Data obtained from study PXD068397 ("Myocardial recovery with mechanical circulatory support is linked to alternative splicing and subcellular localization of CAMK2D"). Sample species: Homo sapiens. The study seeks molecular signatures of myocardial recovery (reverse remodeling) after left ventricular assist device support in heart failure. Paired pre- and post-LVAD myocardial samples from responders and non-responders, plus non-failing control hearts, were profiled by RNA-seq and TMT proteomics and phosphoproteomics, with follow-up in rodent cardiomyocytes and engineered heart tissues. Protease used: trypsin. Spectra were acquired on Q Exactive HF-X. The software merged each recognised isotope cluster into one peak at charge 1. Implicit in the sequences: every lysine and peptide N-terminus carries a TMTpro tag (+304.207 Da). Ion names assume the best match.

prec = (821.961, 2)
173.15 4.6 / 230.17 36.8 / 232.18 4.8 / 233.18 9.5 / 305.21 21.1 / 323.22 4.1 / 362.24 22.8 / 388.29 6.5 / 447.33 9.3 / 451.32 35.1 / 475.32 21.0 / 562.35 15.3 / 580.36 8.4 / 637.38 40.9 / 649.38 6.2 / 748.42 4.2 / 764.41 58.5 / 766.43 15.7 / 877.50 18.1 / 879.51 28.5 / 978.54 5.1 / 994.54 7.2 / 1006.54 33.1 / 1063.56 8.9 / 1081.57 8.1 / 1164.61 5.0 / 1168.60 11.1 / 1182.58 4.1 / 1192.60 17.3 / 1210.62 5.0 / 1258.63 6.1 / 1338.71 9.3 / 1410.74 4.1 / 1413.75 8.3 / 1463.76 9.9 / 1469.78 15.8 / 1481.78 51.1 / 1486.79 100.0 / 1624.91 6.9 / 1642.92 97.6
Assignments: 451.32 is y1 +K | 580.36 is y2 +E | 637.38 is y3 +G | 766.43 is y4 +E | 879.51 is y5 +L | 994.54 is y6 +D | 1081.57 is y7 +S | 1168.60 is y8 +S | 362.24 is b1 +G | 475.32 is b2 +L | 562.35 is b3 +S | 649.38 is b4 +S | 764.41 is b5 +D | 877.50 is b6 +L | 1006.54 is b7 +E | 1063.56 is b8 +G | 1192.60 is b9 +E | 748.42 is y4-H2O | 447.33 is a2 | 978.54 is a7 | 1164.61 is a9 | 1642.92 is precursor | 305.21 is cleaved tag
Plausible peptides: {"GLSSDLEGEK": "99%"}
Elemental formula: C58[13C]14H121N13[15N]4O25
Monoisotopic mass: 1641.9071 Da
Intensity explained: 63%
Bond coverage: 9 of 9
Species: Homo sapiens